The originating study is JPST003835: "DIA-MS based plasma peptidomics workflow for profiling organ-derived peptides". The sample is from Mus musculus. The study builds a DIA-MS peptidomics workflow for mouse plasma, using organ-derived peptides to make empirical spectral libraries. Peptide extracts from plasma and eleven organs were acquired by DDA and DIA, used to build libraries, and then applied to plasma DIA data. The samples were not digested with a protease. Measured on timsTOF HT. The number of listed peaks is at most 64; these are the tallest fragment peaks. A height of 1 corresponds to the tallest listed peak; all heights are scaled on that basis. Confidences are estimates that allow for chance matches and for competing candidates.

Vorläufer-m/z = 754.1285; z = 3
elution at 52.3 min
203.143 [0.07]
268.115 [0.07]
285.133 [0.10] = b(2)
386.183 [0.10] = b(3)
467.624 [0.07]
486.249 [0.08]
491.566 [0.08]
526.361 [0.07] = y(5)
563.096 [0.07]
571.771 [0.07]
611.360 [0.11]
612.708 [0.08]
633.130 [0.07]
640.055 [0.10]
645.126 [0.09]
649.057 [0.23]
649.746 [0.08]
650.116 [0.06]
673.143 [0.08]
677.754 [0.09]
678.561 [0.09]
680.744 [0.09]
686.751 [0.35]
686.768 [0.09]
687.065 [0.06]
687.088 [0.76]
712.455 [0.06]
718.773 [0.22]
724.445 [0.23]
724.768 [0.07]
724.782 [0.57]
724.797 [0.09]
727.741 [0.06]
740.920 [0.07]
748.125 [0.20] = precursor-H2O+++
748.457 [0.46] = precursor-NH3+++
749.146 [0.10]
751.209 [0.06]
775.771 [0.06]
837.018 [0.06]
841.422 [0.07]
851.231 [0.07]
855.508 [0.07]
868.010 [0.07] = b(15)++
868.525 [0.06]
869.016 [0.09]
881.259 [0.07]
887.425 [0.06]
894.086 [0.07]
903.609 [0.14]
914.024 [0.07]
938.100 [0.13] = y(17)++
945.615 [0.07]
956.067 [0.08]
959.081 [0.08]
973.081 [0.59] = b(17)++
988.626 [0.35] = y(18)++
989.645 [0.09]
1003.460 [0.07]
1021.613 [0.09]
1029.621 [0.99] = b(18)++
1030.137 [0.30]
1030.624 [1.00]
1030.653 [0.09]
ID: FHTAPVRSLFLLRPVPILLA (good)
Elemental formula: C110H178N28O23
Explained intensity: 30%
Protein match: Phosphatidylserine decarboxylase proenzyme, mitochondrial (Pisd, Q8BSF4)
Protein positions: 50-69
Precursor neutral mass: 2259.364 Da
Residues the ladder does not order: F1-H2, A4-V15, P16-I17, L19-A20